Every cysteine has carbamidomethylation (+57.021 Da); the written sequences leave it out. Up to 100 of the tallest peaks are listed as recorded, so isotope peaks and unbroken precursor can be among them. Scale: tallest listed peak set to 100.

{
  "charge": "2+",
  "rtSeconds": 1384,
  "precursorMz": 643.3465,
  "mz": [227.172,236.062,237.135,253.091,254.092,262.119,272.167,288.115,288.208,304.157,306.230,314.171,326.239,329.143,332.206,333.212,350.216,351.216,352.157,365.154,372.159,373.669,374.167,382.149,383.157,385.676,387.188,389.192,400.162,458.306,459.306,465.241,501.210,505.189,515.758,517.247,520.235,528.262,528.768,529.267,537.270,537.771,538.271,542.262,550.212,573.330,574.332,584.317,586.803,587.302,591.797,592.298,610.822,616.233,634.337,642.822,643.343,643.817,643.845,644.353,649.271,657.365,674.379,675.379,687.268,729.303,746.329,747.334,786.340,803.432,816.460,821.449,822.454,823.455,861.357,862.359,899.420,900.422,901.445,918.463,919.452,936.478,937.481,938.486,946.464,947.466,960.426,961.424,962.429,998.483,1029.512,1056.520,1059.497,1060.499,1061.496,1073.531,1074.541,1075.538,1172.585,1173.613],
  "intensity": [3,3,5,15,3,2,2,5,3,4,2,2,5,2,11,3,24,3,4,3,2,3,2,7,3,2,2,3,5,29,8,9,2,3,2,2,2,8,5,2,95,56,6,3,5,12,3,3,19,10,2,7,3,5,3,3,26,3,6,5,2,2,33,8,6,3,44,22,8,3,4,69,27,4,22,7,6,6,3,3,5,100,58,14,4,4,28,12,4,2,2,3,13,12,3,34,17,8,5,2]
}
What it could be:
1. LVHDFTDAVIR, 0.99
Modifications: none
Calculated mass: 1284.6826 Da
Bond coverage: 9 of 10
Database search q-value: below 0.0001
Protein match: Cytochrome P450 4F3 (Cyp4f3, Q99N16)
Position in protein: 262-272
Organism: Mus musculus
Neutral mass: 1284.678 Da
Order not shown by the fragments: I10-R11
Interpreted peaks: internal VH (237.135), internal HD (253.091), internal HD isotope (254.092), internal TDA (288.115), b3-H2O (332.206), b3-H2O isotope (333.212), b3 (350.216), internal VHD (352.157), internal TDAV (387.188), internal HDF (400.162), y4 (458.306), y4 isotope (459.306), b4 (465.241), internal HDFT (501.210), y9-H2O++ (528.262), y9-H2O++ isotope (528.768), y9-H2O++ 2nd isotope (529.267), y9++ (537.270), y9++ isotope (537.771), y9++ 2nd isotope (538.271), y5 (573.330), y5 isotope (574.332), y10++ (586.803), y10++ isotope (587.302), precursor-H2O++ (634.337), precursor++ (643.343), precursor++ isotope (643.845), precursor++ 2nd isotope (644.353), y6 (674.379), y6 isotope (675.379), y7-H2O (803.432), y7 (821.449), y7 isotope (822.454), y7 2nd isotope (823.455), b8 (899.420), b8 isotope (900.422), y8-H2O (918.463), y8-NH3 (919.452), y8 (936.478), y8 isotope (937.481), y8 2nd isotope (938.486), b9 (998.483), y9-NH3 (1056.520), y9 (1073.531), y9 isotope (1074.541), y9 2nd isotope (1075.538), y10 (1172.585)

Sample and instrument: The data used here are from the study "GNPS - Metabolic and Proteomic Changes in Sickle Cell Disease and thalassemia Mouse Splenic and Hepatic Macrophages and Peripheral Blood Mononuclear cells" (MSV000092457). The biological source of the sample is Mus musculus. Experimental condition: material: spleen macrophages; health: beta-thalassemia; genotype: Hbbth3/+ (heterozygous beta1/beta2 globin deletion). Digestion protease: trypsin. Instrument for these spectra: timsTOF Pro 2.